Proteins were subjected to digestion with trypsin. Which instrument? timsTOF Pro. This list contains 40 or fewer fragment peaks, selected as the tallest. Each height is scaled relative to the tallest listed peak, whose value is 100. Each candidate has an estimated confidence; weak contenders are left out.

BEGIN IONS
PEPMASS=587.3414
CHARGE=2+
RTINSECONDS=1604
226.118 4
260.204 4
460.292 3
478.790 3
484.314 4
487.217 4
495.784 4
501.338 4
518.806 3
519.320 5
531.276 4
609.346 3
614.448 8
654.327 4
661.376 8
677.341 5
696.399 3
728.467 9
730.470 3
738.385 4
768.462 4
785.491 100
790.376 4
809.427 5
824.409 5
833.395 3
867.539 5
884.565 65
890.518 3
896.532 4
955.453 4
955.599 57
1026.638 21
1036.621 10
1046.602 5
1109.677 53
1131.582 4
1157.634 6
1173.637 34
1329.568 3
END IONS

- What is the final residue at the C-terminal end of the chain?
  Lysine, i.e. K.

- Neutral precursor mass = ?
  With 1.00728 as the proton mass, (m/z − 1.00728) × 2 = 1172.668 Da.

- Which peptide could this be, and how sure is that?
  M[Oxidation]AAVGNLQLLK
Match confidence: confident, 99%

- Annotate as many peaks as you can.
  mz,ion
226.118,b3-CH4SO
484.314,y4-NH3
501.338,y4
728.467,y6
768.462,y7-NH3
785.491,y7
867.539,y8-NH3
884.565,y8
955.599,y9
1026.638,y10